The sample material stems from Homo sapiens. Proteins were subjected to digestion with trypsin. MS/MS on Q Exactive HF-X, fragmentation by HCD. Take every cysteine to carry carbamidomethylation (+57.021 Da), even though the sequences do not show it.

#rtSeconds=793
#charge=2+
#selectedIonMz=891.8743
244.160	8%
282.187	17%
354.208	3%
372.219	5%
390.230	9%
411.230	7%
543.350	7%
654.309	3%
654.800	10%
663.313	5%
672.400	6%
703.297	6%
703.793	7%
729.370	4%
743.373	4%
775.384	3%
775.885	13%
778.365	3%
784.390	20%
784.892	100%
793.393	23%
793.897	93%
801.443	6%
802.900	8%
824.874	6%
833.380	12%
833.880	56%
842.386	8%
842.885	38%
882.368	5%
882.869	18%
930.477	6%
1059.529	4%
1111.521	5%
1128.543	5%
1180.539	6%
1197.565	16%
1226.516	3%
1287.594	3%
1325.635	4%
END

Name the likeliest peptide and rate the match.
EK[Label:2H(4)]QS[Phospho]S[Phospho]EEEEK[Label:2H(4)]ETR[Label:13C(6)]
How sure: very strong, 99%
Runners-up: -

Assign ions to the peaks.
y2 (282.187), y3 (411.230), y4 (543.350), y5 (672.400), y6 (801.443), y7 (930.477), y8 (1059.529), y9 (1226.516), b3 (390.230), y9-H3PO4 (1128.543), y12-H3PO4(2+) (778.365), b2-H2O (244.160), b3-H2O (372.219), precursor-H3PO4(2+) (842.885), precursor-H2O(2+) (882.869)

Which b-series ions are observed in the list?
b3.